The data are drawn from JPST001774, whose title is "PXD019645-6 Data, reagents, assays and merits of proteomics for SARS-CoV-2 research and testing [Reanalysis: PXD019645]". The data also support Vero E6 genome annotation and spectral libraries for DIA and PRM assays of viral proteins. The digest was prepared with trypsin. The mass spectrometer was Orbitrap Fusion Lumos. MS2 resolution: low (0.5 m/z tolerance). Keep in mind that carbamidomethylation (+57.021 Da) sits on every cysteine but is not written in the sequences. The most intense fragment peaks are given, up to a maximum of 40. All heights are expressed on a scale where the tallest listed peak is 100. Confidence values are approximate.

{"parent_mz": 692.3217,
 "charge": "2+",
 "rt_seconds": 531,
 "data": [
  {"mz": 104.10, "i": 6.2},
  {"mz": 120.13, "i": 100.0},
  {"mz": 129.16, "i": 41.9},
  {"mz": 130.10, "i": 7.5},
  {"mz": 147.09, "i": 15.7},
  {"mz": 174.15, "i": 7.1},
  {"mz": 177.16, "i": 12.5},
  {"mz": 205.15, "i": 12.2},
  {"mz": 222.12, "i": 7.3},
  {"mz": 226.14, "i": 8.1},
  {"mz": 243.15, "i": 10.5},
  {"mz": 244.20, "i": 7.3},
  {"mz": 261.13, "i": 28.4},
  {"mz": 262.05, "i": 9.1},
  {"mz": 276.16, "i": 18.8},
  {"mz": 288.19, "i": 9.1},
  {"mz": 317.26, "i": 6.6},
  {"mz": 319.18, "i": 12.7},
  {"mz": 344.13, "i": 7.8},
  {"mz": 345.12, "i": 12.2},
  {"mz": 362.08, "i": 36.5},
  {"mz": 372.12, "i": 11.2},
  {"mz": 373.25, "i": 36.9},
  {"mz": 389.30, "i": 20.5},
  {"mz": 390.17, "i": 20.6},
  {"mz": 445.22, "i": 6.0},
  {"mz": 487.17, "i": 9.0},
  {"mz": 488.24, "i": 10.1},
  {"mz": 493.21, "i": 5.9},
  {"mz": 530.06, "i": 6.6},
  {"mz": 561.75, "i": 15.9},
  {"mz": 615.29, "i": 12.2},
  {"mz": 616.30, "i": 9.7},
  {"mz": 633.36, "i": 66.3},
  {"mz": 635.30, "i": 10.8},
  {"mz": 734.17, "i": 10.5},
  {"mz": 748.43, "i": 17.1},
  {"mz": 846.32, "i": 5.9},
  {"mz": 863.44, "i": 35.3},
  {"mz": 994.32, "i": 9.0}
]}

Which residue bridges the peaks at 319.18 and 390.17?
The peaks are 70.99 apart, matching alanine (A) with residue mass 71.04.

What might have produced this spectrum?
GGFGAMDDPFKNK, probability 0.99

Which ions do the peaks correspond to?
| m/z | ion |
|---|---|
| 104.10 | imm. M |
| 120.13 | imm. F |
| 129.16 | y1-H2O |
| 147.09 | y1 |
| 243.15 | y2-H2O |
| 261.13 | y2 |
| 319.18 | b4 |
| 372.12 | b5-H2O |
| 389.30 | y3 |
| 390.17 | b5 |
| 493.21 | a6 |
| 561.75 | y10 2+ |
| 615.29 | y5-H2O |
| 633.36 | y5 |
| 635.30 | y11 2+ |
| 748.43 | y6 |
| 846.32 | y7-NH3 |
| 863.44 | y7 |

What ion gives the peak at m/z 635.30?
Peak m/z 635.30 -> y11 2+: the last 11 residues (FGAMDDPFKNK), charge 2+.

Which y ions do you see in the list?
y1, y2, y3, y5, y6, y7, y10 and y11.